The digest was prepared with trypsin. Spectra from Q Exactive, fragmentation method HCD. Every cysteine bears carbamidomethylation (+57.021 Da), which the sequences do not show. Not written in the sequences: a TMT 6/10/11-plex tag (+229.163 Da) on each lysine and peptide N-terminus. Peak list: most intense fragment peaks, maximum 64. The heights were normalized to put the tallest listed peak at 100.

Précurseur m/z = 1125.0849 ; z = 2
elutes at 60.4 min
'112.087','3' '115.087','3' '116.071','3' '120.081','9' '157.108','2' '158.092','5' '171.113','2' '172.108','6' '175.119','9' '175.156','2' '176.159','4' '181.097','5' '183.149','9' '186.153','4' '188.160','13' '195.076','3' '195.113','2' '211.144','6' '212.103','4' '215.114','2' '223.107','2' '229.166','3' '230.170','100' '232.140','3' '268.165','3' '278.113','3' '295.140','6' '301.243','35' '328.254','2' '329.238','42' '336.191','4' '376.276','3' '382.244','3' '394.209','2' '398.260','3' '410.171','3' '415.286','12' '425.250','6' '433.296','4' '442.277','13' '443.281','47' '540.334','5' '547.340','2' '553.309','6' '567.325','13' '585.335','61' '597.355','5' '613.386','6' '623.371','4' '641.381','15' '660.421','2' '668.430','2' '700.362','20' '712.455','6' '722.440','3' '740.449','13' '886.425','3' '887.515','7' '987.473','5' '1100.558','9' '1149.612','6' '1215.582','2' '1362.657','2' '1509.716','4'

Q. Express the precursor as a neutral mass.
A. Multiplying (m/z − 1.00728) by 2 gives a neutral mass of 2248.155 Da.

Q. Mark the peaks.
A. 230.17 intact tag, 585.34 y5, 443.28 b2, 329.24 b1, 301.24 a1, 700.36 y6, 641.38 b4, 740.45 b5, 567.33 y5-H2O, 442.28 y4, 415.29 a2, 175.12 y1, 1100.56 y10, 120.08 imm(F), 183.15 internal-PL-CO, 887.52 b6, 712.46 a5, 211.14 internal-PL, 1149.61 b8, 425.25 y4-NH3, 613.39 a4, 158.09 y1-NH3, 540.33 b3, 987.47 y9, 623.37 b4-H2O, 1509.72 y13, 212.10 internal-NP, 410.17 internal-FFD, 722.44 b5-H2O, 232.14 y2, 112.09 imm(R-NH3), 268.17 internal-PLG, 886.43 y8, 1362.66 y12, 1215.58 y11, 215.11 y2-NH3, 171.11 internal-LG, 157.11 y1-H2O

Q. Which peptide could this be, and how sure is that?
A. VNPTVFFDITADDE[Methyl]PLGR, probability 0.90